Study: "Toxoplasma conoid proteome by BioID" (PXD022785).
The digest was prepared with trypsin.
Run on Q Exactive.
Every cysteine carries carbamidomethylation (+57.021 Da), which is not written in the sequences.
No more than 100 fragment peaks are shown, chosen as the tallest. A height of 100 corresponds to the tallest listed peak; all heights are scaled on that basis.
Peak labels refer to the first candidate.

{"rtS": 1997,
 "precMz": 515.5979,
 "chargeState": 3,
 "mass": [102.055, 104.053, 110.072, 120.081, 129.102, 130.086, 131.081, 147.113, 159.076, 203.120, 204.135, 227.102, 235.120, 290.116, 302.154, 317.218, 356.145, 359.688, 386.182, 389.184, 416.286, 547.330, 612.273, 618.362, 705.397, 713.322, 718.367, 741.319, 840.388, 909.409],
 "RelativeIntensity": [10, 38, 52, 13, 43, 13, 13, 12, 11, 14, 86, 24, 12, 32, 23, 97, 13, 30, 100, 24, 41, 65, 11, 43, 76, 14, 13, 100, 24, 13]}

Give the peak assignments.
mz,ion
147.113,y1 +K
204.135,y2 +G
317.218,y3 +L
416.286,y4 +V
547.330,y5 +M
618.362,y6 +A
705.397,y7 +S
386.182,b3 +TFH
612.273,b5 +PE
741.319,b6 +E
840.388,b7 +V
129.102,y1-H2O
130.086,y1-NH3
909.409,b8-H2O
713.322,a6
131.081,SA-CO internal
159.076,SA internal
227.102,PE internal
235.120,HP internal
290.116,SAM internal
302.154,AMV internal
356.145,PEE internal
389.184,VSAM internal
102.055,immonium E
104.053,immonium M
110.072,immonium H
120.081,immonium F

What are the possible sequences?
1. TFHPEEVSAMVLGK, probability 0.99

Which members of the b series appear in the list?
b3, b5, b6 and b7.